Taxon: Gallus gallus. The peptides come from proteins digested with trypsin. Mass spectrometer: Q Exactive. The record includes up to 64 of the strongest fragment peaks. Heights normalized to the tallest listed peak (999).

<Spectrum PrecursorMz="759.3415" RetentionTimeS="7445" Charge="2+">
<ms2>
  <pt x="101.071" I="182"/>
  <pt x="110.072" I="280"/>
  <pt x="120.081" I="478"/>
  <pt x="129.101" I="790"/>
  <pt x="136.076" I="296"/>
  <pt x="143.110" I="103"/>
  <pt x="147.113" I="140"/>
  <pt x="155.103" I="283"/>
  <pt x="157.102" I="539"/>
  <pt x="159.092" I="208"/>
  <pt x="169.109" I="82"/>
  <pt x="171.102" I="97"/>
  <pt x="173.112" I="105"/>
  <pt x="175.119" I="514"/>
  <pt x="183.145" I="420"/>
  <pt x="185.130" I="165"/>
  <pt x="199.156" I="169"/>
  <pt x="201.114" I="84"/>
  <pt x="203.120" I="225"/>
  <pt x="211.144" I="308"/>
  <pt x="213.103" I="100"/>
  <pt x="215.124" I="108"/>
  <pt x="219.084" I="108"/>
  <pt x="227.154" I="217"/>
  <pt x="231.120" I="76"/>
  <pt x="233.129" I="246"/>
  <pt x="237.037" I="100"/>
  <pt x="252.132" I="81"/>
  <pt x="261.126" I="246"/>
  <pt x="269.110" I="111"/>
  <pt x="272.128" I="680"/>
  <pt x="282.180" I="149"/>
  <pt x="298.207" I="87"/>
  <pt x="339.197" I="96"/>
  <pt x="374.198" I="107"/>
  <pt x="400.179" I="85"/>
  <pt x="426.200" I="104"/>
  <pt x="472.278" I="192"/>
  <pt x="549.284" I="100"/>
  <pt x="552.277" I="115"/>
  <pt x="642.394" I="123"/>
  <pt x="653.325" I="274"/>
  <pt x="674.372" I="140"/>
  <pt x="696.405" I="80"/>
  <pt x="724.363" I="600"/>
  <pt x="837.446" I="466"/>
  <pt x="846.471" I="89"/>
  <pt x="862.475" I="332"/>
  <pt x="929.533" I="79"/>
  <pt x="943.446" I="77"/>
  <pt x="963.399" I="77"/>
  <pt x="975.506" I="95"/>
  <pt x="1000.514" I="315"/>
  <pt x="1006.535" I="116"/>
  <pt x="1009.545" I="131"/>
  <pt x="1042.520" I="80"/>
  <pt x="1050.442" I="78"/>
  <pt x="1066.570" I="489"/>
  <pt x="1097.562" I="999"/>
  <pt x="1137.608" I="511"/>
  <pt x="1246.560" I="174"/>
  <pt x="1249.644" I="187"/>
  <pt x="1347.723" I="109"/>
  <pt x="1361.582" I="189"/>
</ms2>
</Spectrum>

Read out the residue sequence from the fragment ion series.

The precursor is at m/z 759.3415, its charge is 2+, and its neutral mass is 1516.668 Da.

y ions: C-terminus first, starting mass water plus a proton (19.018):
y1 175.119: +156.101 = R
y? 552.277: +377.158 = a stretch of undetermined residues
y? 653.325: +101.048 = T
y? 724.363: +71.038 = A
y? 837.446: +113.083 = L/I
y? 1000.514: +163.068 = Y
y? 1097.562: +97.048 = P
y? 1246.560: +148.998 = C(+45.99)
y? 1361.582: +115.022 = D
The last y ion falls 156.09 short of MH+, which corresponds to a gap (could be R, or G + V, in either order)

Putting the steps together: <156.09>DC(+45.99)PYLAT<377.158>R. This is not a full sequence. Leu and Ile weigh the same, so both are written L.

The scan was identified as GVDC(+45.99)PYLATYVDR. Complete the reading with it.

156.09: GV, 156.090 by calculation
377.158: YVD, 377.159 by calculation
Peptide mass: 1516.669 Da (calculated).

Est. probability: 99%
Fragment matches: 129.101 [a2] | 136.076 [imm Y] | 175.119 [y1] | 549.284 [y9 2+] | 552.277 [y4] | 653.325 [y5] | 724.363 [y6] | 837.446 [y7] | 1000.514 [y8] | 1097.562 [y9] | 1246.560 [y10] | 1361.582 [y11]